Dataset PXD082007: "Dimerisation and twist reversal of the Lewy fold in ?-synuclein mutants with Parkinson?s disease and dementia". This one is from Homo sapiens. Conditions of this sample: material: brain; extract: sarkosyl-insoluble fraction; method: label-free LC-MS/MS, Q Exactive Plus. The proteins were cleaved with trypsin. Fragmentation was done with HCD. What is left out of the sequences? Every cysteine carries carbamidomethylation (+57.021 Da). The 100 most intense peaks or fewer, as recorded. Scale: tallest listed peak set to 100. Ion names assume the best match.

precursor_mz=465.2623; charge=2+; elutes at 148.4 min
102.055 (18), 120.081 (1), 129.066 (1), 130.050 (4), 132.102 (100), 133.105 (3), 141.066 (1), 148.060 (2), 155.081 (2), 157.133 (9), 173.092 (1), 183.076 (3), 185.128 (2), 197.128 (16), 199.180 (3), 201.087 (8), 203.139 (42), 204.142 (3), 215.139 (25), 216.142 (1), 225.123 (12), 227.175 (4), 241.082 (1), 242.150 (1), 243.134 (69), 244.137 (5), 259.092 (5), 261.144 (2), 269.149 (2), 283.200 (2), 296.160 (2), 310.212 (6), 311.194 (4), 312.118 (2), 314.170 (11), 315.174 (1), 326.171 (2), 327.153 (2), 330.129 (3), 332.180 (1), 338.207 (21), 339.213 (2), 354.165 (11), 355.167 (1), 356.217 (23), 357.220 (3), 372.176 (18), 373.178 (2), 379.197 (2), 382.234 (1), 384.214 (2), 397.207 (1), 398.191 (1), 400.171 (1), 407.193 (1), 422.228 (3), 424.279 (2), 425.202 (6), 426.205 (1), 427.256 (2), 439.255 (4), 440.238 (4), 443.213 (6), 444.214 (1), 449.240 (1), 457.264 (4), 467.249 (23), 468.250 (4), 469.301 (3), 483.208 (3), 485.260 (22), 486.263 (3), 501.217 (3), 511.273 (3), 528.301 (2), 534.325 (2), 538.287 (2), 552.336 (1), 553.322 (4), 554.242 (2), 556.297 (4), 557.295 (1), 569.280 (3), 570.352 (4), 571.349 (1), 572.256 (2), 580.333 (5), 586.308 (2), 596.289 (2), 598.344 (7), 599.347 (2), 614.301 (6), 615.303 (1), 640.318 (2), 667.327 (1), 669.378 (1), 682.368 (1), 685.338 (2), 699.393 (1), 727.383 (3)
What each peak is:
y1: 132.10
y2: 203.14
y3: 332.18
b2: 243.13
b3: 356.22
b4: 485.26
b5: 598.34
b6: 727.38
y2-H2O: 185.13
y3-H2O: 314.17
y4-H2O: 427.26
y5-H2O: 556.30
y6-H2O: 669.38
b2-H2O: 225.12
b3-H2O: 338.21
b4-H2O: 467.25
b5-H2O: 580.33
a1: 102.06
a2: 215.14
a4: 457.26
a5: 570.35
a6: 699.39
int EA-CO: 173.09
int EA-H2O: 183.08
int LL-CO: 199.18
int EA: 201.09
int LL: 227.18
int ELE-H2O: 354.17
int ELE: 372.18
int ELEA: 443.21
int LLEL: 469.30
y1 M+1: 133.11
y2 M+1: 204.14
a2 M+1: 216.14
b2 M+1: 244.14
y3-H2O M+1: 315.17
b3-H2O M+1: 339.21
int ELE-H2O M+1: 355.17
b3 M+1: 357.22
int ELE M+1: 373.18
int ELEA M+1: 444.21
b4-H2O M+1: 468.25
b4 M+1: 486.26
y5-H2O M+1: 557.30
b5 M+1: 599.35
Best candidate: ELLELEAL
Certainty: 0.99
Mods: none | Calculated monoisotopic mass: 928.5117 Da | Error: -1.8 ppm | Intensity explained: 78% | Bonds covered: 6 of 7 | From protein: Major vault protein (MVP, Q14764) | Termini: one end was not made by the enzyme | Order taken from the database: E1-L2